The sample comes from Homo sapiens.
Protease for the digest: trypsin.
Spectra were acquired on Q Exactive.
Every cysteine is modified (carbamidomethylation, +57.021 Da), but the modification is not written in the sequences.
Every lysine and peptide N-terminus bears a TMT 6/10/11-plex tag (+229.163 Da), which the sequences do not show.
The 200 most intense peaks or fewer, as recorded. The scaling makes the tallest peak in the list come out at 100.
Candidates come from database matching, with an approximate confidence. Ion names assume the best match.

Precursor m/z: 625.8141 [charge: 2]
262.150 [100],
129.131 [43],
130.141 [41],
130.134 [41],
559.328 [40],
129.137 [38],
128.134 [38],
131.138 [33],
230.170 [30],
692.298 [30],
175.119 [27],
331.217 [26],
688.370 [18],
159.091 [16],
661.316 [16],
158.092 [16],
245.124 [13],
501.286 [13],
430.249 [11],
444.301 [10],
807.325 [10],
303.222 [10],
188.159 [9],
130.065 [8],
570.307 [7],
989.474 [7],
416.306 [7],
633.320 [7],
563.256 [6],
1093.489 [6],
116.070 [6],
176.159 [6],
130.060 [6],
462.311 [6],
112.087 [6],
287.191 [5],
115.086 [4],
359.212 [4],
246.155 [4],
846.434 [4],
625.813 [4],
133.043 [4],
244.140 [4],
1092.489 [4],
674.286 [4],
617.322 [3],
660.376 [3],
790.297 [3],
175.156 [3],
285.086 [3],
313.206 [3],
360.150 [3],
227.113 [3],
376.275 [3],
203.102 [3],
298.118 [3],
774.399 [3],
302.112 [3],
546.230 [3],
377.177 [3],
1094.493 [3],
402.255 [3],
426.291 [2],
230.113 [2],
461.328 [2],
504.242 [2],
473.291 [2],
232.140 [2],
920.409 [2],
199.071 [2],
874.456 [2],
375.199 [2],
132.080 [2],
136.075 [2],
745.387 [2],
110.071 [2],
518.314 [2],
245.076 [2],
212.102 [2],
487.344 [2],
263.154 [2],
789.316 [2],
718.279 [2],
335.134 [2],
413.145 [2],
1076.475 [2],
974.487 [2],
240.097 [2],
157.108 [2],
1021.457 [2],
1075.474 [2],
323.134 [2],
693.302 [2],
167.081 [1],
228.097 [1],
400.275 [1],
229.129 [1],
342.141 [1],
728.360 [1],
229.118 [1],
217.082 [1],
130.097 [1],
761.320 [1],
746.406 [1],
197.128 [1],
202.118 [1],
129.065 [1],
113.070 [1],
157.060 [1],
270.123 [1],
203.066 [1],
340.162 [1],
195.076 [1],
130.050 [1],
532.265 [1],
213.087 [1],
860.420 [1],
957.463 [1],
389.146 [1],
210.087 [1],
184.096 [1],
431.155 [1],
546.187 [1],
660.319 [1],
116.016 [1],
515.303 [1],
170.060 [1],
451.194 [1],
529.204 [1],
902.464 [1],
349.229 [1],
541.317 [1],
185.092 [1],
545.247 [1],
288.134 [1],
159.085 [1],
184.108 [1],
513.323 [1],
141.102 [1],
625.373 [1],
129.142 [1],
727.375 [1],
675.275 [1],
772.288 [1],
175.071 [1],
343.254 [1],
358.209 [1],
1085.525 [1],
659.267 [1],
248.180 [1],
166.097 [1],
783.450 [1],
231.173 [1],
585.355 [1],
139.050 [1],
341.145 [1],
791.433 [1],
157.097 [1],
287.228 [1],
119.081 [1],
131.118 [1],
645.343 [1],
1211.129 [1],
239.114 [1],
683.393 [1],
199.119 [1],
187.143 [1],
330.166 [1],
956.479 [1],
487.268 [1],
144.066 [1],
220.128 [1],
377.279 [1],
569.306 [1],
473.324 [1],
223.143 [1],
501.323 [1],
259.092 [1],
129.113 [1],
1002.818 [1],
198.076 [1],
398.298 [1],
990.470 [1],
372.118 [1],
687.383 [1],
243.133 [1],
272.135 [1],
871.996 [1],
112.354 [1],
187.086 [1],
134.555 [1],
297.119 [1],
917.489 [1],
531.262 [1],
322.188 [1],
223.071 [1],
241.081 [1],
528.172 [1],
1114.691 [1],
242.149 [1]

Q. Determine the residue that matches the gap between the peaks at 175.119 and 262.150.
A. Taking the difference yields 87.031, in agreement with serine (S), residue mass 87.032.

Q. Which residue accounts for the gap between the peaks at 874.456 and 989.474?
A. The residue mass of aspartate (D) is 115.027, which matches the gap of 115.018.

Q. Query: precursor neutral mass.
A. Using (m/z − 1.00728) × 2, the mass is 1249.614 Da.

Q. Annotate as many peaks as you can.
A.
| m/z | ion |
|---|---|
| 175.119 | y(1) |
| 262.150 | y(2) |
| 377.177 | y(3) |
| 563.256 | y(4) |
| 692.298 | y(5) |
| 807.325 | y(6) |
| 920.409 | y(7) |
| 331.217 | b(1) |
| 444.301 | b(2) |
| 559.328 | b(3) |
| 688.370 | b(4) |
| 874.456 | b(5) |
| 989.474 | b(6) |
| 157.108 | y(1)-H2O |
| 158.092 | y(1)-NH3 |
| 244.140 | y(2)-H2O |
| 245.124 | y(2)-NH3 |
| 360.150 | y(3)-NH3 |
| 545.247 | y(4)-H2O |
| 546.230 | y(4)-NH3 |
| 674.286 | y(5)-H2O |
| 675.275 | y(5)-NH3 |
| 789.316 | y(6)-H2O |
| 790.297 | y(6)-NH3 |
| 426.291 | b(2)-H2O |
| 541.317 | b(3)-H2O |
| 303.222 | a(1) |
| 416.306 | a(2) |
| 660.376 | a(4) |
| 625.813 | parent 2+ |
| 175.071 | internal DS-CO |
| 203.066 | internal DS |
| 217.082 | internal N[Deamidated]E-CO |
| 229.118 | internal LN[Deamidated] |
| 245.076 | internal N[Deamidated]E |
| 302.112 | internal WD |
| 389.146 | internal WDS |
| 413.145 | internal N[Deamidated]EW-H2O |
| 431.155 | internal N[Deamidated]EW |
| 112.087 | imm(R-NH3) |
| 129.113 | imm(R) |
| 159.091 | imm(W) |
| 230.170 | tag ion |
| 128.134 | reporter |
| 129.131 | reporter |
| 129.137 | reporter |
| 129.142 | reporter |
| 130.134 | reporter |
| 130.141 | reporter |
| 131.138 | reporter |
| 231.173 | tag ion M+1 |
| 263.154 | y(2) M+1 |
| 693.302 | y(5) M+1 |
| 990.470 | b(6) M+1 |

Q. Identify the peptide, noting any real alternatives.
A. TLN[Deamidated]EWDSR (99%)

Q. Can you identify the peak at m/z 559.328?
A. m/z 559.328 is labelled b(3), which refers to the first 3 residues (TLN), charge 1+.

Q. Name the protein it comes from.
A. Eukaryotic translation initiation factor 3 subunit D (EIF3D, O15371), residues 395 to 402.

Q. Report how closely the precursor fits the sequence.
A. The expected m/z is 625.8144, making the error -0.4 ppm.